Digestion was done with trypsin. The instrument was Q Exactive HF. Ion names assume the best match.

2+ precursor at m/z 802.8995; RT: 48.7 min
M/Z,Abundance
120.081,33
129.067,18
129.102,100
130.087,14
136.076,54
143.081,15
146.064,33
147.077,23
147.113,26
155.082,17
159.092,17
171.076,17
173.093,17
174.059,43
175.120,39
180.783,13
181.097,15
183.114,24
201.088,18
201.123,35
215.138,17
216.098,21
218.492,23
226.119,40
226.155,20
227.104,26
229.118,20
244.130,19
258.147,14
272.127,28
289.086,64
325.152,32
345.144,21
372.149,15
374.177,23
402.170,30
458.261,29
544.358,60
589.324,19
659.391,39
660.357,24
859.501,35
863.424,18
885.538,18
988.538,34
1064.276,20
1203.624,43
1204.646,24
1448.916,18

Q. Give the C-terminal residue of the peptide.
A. R, that is, arginine.

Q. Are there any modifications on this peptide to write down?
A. Reportable modification: yes; acetylation on the N-terminus.

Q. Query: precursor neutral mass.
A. 1603.784 Da, where the mass equals 2 times (m/z − 1.00728).

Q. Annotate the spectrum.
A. {"175.120": "y1 +R", "544.358": "y4 +KIQ", "659.391": "y5 +D", "859.501": "y7 +TV", "988.538": "y8 +E", "1203.624": "y10 +SQ", "174.059": "b1 +(+42.01)-M", "289.086": "b2 +D", "402.170": "b3 +I", "146.064": "a1", "374.177": "a3", "345.144": "internal SQE"}

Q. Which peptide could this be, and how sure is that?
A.
* (+42.01)-MDISQETVDKIQR (99%)